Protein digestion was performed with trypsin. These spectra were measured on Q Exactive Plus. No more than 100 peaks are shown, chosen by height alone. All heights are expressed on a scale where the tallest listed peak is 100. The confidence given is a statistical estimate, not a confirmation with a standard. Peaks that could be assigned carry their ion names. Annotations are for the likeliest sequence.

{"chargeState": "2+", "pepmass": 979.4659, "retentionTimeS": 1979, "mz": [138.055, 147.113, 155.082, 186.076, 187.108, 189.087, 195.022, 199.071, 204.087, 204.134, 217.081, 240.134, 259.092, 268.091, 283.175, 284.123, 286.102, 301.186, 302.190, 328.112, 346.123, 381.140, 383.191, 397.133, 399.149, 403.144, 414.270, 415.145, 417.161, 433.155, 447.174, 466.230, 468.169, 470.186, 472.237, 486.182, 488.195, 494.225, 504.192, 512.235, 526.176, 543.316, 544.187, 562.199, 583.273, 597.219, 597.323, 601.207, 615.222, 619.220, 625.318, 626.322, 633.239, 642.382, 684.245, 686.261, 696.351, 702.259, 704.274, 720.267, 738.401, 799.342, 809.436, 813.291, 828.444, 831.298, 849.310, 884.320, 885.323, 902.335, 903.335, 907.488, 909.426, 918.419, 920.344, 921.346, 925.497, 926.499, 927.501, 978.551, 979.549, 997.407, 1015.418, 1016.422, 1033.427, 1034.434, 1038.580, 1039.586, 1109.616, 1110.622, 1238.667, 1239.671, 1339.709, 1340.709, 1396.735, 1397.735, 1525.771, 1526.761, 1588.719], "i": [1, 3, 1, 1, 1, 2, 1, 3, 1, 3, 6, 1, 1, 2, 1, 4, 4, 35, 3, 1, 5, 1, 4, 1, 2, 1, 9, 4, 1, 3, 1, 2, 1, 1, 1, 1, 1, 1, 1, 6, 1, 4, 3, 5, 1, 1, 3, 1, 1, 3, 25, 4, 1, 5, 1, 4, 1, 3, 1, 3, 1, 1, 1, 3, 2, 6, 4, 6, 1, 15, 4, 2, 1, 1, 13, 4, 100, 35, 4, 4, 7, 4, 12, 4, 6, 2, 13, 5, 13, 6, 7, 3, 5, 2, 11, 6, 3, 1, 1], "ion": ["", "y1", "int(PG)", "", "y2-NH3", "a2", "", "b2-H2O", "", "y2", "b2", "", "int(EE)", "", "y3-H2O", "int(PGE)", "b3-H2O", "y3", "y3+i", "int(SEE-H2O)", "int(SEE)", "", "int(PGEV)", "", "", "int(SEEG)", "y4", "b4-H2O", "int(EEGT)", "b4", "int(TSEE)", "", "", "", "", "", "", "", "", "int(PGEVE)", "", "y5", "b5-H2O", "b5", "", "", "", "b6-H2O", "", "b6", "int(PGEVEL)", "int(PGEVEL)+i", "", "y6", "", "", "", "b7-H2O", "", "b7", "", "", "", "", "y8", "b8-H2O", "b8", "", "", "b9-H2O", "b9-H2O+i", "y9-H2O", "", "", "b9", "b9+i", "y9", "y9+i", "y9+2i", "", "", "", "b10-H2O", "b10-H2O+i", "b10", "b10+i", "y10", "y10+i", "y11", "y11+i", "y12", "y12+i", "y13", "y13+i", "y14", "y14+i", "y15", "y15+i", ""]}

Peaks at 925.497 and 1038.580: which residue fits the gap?
The distance between the peaks is 113.083, which fits the residue mass of leucine or isoleucine (L/I), 113.084.

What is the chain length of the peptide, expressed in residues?
The peptide has 19 residues.

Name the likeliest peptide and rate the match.
DTSEEGTEAIPGEVELPGK
Estimated confidence: very high

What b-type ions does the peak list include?
b2, b4, b5, b6, b7, b8, b9 and b10.

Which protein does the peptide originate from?
RCC1-like domain-containing protein (NEZAVI_LOCUS6676, A0A9P0H7A1), residues 106 to 124.

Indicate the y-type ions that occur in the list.
y1, y2, y3, y4, y5, y6, y8, y9, y10, y11, y12, y13, y14 and y15.

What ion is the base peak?
Assignment for m/z 925.497: y9, i.e. the last 9 residues (PGEVELPGK), charge 1+.